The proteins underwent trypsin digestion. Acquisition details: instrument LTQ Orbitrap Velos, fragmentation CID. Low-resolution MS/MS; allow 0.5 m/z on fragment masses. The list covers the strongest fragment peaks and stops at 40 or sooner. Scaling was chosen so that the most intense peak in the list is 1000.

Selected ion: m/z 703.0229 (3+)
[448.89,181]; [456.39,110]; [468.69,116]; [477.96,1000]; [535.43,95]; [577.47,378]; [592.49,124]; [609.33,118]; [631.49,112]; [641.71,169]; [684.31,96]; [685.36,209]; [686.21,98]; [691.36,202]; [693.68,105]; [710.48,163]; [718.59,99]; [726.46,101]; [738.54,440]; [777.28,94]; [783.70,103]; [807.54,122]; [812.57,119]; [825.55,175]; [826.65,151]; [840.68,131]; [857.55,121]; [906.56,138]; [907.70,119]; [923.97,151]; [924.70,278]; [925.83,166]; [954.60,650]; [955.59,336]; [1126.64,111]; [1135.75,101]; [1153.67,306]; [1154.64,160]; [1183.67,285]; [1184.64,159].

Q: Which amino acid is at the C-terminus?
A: Lysine, symbol K.

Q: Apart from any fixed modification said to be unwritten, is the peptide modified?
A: No modifications to list.

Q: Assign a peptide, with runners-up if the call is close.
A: {"EKGIGGPWVGGDPFTSDIFK": "firm"}

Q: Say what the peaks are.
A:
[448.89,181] unassigned; [456.39,110] unassigned; [468.69,116] unassigned; [477.96,1000] y(8)++; [535.43,95] y(9)++; [577.47,378] b(12)++; [592.49,124] y(11)++; [609.33,118] y(5); [631.49,112] unassigned; [641.71,169] unassigned; [684.31,96] unassigned; [685.36,209] unassigned; [686.21,98] unassigned; [691.36,202] unassigned; [693.68,105] unassigned; [710.48,163] y(6); [718.59,99] unassigned; [726.46,101] unassigned; [738.54,440] unassigned; [777.28,94] unassigned; [783.70,103] y(14)++; [807.54,122] b(8)-H2O; [812.57,119] unassigned; [825.55,175] b(8); [826.65,151] unassigned; [840.68,131] y(16)++; [857.55,121] y(7); [906.56,138] b(9)-H2O; [907.70,119] unassigned; [923.97,151] unassigned; [924.70,278] b(9); [925.83,166] unassigned; [954.60,650] y(8); [955.59,336] y(8) 13C; [1126.64,111] y(10); [1135.75,101] unassigned; [1153.67,306] b(12); [1154.64,160] b(12) 13C; [1183.67,285] y(11); [1184.64,159] y(11) 13C.